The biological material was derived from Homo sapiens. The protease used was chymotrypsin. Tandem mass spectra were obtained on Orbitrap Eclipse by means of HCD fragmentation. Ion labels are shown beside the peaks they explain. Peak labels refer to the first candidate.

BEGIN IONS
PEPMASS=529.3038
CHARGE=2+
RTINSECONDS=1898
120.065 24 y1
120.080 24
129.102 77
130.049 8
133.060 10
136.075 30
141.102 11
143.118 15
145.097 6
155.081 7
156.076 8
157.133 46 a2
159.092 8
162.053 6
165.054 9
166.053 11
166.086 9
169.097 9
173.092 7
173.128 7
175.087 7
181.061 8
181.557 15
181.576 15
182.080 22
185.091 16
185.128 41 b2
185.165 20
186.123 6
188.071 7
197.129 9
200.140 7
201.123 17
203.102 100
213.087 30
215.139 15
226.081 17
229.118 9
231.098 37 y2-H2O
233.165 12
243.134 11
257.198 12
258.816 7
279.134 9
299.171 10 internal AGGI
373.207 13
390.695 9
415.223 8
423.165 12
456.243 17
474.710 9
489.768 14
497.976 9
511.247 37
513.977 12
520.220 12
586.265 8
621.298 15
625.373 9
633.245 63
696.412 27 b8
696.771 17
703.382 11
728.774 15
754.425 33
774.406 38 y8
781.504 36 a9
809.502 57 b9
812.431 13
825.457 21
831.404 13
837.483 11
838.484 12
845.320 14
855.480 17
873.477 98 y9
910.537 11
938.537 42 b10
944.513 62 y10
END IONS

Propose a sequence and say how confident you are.
IAVARAGGIET (very high)

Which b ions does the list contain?
b2, b8, b9 and b10.

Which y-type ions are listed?
y1, y8, y9 and y10.